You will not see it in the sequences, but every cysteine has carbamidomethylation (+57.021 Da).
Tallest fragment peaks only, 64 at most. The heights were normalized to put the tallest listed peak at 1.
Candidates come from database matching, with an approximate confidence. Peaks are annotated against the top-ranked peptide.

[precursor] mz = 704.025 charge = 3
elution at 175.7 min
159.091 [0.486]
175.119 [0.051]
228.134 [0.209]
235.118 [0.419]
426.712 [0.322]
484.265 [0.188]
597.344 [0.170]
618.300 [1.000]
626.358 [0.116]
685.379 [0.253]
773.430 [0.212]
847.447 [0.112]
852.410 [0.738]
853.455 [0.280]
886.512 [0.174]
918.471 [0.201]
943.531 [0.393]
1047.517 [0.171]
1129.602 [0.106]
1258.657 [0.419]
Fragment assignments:
- 175.119: y1 +R
- 618.300: y5
- 852.410: y7 +PH
- 426.712: y7++
- 626.358: b6
- 773.430: b7 +F
- 886.512: b8 +L
- 943.531: b9 +G
- 1129.602: b10 +W
- 1258.657: b11 +E
- 235.118: int. PH
- 159.091: immonium W
Ranked matches: {"RGEALVFLGWEPHPMNTR": "65%", "RGEAIVFLGWEPHPMNTR": "25%"}
Likely also present: LLTHLQFPLEASYLHATR/3 at m/z 704.05, with y4 484.265, y5 597.344, y8 918.471, y9 1047.517

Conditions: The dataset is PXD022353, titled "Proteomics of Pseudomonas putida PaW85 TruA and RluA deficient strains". Species sampled: Pseudomonas putida KT2440. Sample details: strain: PaW85 (KT2440 isogenic); material: whole cells; genotype: truA deletion; medium: M9 glucose + casamino acids; time: mid-log phase. Protein cleavage by trypsin. Mass spectrometer used: LTQ Orbitrap XL.